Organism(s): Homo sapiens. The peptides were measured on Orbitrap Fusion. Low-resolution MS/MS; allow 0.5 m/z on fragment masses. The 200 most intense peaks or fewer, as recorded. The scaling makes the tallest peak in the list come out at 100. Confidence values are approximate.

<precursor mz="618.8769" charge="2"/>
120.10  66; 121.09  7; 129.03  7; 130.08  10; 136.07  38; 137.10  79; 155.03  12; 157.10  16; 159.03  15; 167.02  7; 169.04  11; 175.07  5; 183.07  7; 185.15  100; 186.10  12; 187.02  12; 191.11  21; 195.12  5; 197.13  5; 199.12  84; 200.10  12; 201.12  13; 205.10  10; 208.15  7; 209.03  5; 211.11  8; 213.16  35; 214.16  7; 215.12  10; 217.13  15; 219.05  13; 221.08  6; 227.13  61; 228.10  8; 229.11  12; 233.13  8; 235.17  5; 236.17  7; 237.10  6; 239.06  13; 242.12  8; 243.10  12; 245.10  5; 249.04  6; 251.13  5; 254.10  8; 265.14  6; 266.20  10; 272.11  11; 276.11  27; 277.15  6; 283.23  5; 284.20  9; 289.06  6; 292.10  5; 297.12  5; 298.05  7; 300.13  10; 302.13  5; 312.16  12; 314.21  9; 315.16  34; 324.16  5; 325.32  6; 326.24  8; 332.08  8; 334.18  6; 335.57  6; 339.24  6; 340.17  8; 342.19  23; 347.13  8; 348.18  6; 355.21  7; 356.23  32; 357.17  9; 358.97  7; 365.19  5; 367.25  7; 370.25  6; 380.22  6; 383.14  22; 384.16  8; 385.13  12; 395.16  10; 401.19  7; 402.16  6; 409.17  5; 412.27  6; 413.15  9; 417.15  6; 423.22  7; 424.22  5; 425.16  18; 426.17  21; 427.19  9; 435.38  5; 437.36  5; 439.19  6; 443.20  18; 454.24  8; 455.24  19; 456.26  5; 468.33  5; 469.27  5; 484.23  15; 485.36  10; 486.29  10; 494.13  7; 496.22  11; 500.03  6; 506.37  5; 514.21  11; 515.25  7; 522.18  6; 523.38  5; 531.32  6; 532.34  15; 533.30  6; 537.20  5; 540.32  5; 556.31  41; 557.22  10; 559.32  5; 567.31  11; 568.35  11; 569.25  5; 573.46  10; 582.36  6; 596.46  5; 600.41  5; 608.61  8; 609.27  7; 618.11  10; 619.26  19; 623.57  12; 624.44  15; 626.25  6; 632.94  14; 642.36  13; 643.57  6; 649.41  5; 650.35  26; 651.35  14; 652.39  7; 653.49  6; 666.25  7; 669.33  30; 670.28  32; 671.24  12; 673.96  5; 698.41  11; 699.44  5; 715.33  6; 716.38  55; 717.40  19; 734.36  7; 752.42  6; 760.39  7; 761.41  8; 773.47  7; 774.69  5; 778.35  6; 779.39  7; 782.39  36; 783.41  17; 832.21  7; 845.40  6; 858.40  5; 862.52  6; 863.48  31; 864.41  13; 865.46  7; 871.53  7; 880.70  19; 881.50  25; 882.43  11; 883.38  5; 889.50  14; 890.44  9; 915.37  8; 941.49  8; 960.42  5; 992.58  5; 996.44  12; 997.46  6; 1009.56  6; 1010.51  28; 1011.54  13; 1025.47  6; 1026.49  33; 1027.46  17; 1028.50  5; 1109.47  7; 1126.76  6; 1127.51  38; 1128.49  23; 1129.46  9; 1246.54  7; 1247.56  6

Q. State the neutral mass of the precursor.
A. 1235.739 Da, the result of (m/z minus 1.00728) times 2.

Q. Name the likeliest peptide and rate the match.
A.
* LLEVIILQC[Carbamidomethyl]K[Label:13C(6)15N(2)], near certain

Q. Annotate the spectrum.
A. 155.03 (y1); 315.16 (y2); 443.20 (y3); 556.31 (y4); 669.33 (y5); 782.39 (y6); 881.50 (y7); 1010.51 (y8); 227.13 (b2); 356.23 (b3); 455.24 (b4); 568.35 (b5); 137.10 (y1-H2O); 297.12 (y2-H2O); 298.05 (y2-NH3); 425.16 (y3-H2O); 426.17 (y3-NH3); 992.58 (y8-H2O); 199.12 (a2); 357.17 (b3 isotope); 456.26 (b4 isotope); 557.22 (y4 isotope); 569.25 (b5 isotope); 783.41 (y6 isotope); 882.43 (y7 isotope); 1011.54 (y8 isotope)

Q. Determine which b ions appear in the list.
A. b2, b3, b4 and b5.